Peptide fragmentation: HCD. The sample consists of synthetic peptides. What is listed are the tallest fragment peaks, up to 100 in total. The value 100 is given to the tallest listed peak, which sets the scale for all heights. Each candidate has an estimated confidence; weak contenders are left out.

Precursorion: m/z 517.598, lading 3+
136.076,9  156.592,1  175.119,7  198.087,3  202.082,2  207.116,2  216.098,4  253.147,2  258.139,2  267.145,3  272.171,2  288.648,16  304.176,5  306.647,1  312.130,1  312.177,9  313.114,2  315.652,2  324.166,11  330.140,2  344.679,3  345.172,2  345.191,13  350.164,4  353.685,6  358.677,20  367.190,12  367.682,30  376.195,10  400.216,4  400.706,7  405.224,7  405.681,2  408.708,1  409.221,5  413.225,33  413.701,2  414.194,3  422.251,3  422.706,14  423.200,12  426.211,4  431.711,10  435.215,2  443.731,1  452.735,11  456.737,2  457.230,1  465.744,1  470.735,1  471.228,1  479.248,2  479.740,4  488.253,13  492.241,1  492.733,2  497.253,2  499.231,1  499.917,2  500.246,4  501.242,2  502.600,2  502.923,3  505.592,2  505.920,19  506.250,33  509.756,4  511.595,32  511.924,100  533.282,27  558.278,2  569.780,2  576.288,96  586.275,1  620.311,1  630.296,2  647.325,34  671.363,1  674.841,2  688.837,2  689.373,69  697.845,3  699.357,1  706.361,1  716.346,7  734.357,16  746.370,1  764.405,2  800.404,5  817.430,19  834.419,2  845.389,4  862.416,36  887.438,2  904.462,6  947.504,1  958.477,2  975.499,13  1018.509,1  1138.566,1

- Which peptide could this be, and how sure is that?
  RFTQNSQLYTHR
Confidence: very strong
Close rivals: none

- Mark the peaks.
  136.076: immonium Y | 156.592: y2++ | 175.119: y1 | 198.087: SQ-H2O internal | 202.082: NS internal | 207.116: y3++ | 216.098: SQ internal | 258.139: b4-H2O++ | 267.145: b4++ | 288.648: y4++ | 304.176: b2 | 312.130: QNS-H2O internal | 312.177: y2 | 315.652: b5-NH3++ | 324.166: b5++ | 330.140: QNS internal | 345.191: y5++ | 358.677: b6-H2O++ | 367.682: b6++ | 400.216: y6-H2O++ | 400.706: y6-NH3++ | 405.224: b3 | 409.221: y6++ | 413.225: y3 | 422.706: b7-H2O++ | 423.200: b7-NH3++ | 431.711: b7++ | 443.731: y7-H2O++ | 452.735: y7++ | 479.248: b8-H2O++ | 479.740: b8-NH3++ | 488.253: b8++ | 501.242: y8-NH3++ | 509.756: y8++ | 511.595: parent-H2O+++ | 511.924: parent-NH3+++ | 533.282: b4 | 558.278: y4-H2O | 569.780: b9++ | 576.288: y4 | 620.311: b10++ | 630.296: b5-NH3 | 647.325: b5 | 671.363: y5-H2O | 688.837: b11++ | 689.373: y5 | 697.845: y11++ | 706.361: a6 | 716.346: b6-H2O | 734.357: b6 | 800.404: y6-NH3 | 817.430: y6 | 834.419: a7 | 845.389: b7-NH3 | 862.416: b7 | 887.438: y7-NH3 | 904.462: y7 | 947.504: a8 | 958.477: b8-NH3 | 975.499: b8 | 1018.509: y8 | 1138.566: b9

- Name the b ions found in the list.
  b2, b3, b4, b5, b6, b7, b8, b9, b10 and b11.

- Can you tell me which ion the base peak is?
  Peak at m/z 511.924, assigned parent-NH3+++: the whole peptide after loss of ammonia.

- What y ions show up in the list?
  y1, y2, y3, y4, y5, y6, y7, y8 and y11.